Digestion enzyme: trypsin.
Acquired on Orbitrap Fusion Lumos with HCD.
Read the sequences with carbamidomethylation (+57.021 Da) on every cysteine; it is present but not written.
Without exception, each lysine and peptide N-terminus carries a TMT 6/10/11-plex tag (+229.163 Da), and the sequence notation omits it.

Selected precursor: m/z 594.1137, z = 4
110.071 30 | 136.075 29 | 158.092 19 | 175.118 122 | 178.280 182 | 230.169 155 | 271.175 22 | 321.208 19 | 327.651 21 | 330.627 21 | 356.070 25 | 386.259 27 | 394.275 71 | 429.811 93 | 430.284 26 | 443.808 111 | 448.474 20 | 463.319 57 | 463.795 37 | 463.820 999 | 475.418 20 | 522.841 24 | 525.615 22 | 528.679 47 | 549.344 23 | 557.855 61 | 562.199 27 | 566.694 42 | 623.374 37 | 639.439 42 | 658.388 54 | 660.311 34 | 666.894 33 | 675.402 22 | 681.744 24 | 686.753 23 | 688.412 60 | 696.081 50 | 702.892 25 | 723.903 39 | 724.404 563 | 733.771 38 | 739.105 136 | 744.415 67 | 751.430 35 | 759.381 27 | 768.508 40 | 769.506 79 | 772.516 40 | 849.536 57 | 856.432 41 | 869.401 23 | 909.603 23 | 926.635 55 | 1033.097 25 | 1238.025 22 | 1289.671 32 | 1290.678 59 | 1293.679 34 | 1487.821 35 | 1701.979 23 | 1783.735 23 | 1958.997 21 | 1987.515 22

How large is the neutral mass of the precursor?
Using (m/z − 1.00728) × 4, the mass is 2372.426 Da.

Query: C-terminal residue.
R (arginine).

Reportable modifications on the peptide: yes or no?
No, none to report.

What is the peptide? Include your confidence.
TVKVPMMSDPKAILR
Confidence: secure

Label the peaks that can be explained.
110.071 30 ? | 136.075 29 ? | 158.092 19 y1-NH3 | 175.118 122 y1 | 178.280 182 ? | 230.169 155 intact tag | 271.175 22 y2-NH3 | 321.208 19 ? | 327.651 21 ? | 330.627 21 ? | 356.070 25 ? | 386.259 27 ? | 394.275 71 b3 2+ | 429.811 93 ? | 430.284 26 b2 | 443.808 111 b4 2+ | 448.474 20 ? | 463.319 57 ? | 463.795 37 ? | 463.820 999 y6 2+ | 475.418 20 ? | 522.841 24 ? | 525.615 22 ? | 528.679 47 ? | 549.344 23 b6-NH3 2+ | 557.855 61 b6 2+ | 562.199 27 PMMSD internal | 566.694 42 ? | 623.374 37 b7 2+ | 639.439 42 PKAI internal | 658.388 54 b12 3+ | 660.311 34 ? | 666.894 33 b8 2+ | 675.402 22 ? | 681.744 24 y14 3+ | 686.753 23 ? | 688.412 60 ? | 696.081 50 b13 3+ | 702.892 25 ? | 723.903 39 ? | 724.404 563 b9 2+ | 733.771 38 b14 3+ | 739.105 136 ? | 744.415 67 y11 2+ | 751.430 35 ? | 759.381 27 ? | 768.508 40 ? | 769.506 79 ? | 772.516 40 ? | 849.536 57 ? | 856.432 41 ? | 869.401 23 ? | 909.603 23 y6-NH3 | 926.635 55 y6 | 1033.097 25 ? | 1238.025 22 ? | 1289.671 32 ? | 1290.678 59 ? | 1293.679 34 ? | 1487.821 35 y11 | 1701.979 23 ? | 1783.735 23 ? | 1958.997 21 ? | 1987.515 22 ?

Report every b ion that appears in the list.
b2, b3, b4, b6, b7, b8, b9, b12, b13 and b14.

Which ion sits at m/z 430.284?
That peak, m/z 430.284, is b2: the first 2 residues (TV), charge 1+.

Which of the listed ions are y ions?
y1, y6, y11 and y14.

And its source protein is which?
Serpin family F member 1 (SERPINF1, A0A8C0PWC9, Canis lupus), residues 238 to 252.